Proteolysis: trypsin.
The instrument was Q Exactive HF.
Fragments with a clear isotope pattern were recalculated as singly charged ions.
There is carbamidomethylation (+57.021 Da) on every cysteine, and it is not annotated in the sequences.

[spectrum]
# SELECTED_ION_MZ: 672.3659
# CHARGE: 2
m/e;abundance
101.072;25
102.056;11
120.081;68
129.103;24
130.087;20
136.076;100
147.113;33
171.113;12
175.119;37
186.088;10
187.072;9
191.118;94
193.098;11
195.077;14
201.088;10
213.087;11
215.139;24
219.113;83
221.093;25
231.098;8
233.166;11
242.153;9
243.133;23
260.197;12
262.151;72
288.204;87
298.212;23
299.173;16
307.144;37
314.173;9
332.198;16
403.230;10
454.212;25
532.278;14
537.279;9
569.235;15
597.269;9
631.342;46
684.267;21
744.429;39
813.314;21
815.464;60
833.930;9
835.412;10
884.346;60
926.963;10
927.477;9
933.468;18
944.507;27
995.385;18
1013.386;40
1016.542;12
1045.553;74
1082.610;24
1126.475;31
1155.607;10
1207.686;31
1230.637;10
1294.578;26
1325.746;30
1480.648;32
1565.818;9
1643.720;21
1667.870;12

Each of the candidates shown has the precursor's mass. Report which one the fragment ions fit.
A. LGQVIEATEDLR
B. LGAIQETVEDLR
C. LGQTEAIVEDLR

The answer is C.

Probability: 0.90
Peaks accounted for: 175.119 is y1, 288.204 is y2, 403.230 is y3, 532.278 is y4, 631.342 is y5, 744.429 is y6, 815.464 is y7, 944.507 is y8, 1045.553 is y9, 1230.637 is y11, 171.113 is b2, 299.173 is b3, 927.477 is y8-NH3, 1155.607 is y10-H2O, 314.173 is internal-EAI, 101.072 is immonium Q, 102.056 is immonium E